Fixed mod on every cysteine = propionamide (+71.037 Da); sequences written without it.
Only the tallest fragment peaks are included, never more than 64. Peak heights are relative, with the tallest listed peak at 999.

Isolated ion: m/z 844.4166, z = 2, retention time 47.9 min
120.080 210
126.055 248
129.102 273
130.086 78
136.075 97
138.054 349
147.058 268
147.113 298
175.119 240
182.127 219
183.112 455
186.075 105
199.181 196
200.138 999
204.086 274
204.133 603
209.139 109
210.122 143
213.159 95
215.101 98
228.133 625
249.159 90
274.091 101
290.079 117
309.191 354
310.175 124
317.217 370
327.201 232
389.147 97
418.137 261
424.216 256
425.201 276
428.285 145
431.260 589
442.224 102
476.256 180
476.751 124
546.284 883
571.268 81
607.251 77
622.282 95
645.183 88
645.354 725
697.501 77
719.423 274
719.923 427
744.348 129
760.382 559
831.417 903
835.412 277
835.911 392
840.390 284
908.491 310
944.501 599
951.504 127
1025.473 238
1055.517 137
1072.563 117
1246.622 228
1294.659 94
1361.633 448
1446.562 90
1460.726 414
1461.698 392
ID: QVVDCQLADVN[Deamidated]NIGK
Reliability: 0.90
Close rivals: QVVDCQLADVNN[Deamidated]IGK, probability 0.10
Modified residues: deamidation on N11
Chemical formula: C70H118N20O26S
Calculated monoisotopic mass: 1686.8247 Da
Matched intensity: 63%
Protein: Cytosol aminopeptidase (LAP3, P28838)
Position in protein: 441-455
Organism: Homo sapiens
Neutral mass: 1686.819 Da
Annotated peaks for the first candidate:
129.102  y1-H2O
130.086  y1-NH3
147.113  y1
200.138  a2
204.133  y2
210.122  b2-H2O
215.101  internal VD
228.133  b2
290.079  internal DC
309.191  b3-H2O
310.175  b3-NH3
317.217  y3
327.201  b3
389.147  internal VDC
418.137  internal DCQ
424.216  b4-H2O
425.201  b4-NH3
431.260  y4
442.224  b4
546.284  y5
645.354  y6
760.382  y7
831.417  y8
835.412  precursor-H2O(2+)
835.911  precursor-NH3(2+)
840.390  b7-NH3
944.501  y9
1025.473  b9-H2O
1072.563  y10
1361.633  y12

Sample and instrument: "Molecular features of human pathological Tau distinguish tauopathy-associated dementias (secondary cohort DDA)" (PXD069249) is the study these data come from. Source organism: Homo sapiens. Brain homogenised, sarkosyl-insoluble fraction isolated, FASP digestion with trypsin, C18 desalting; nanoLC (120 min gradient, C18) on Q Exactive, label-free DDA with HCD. Proteins were subjected to digestion with trypsin. Mass spectrometer Q Exactive HF, fragmentation HCD.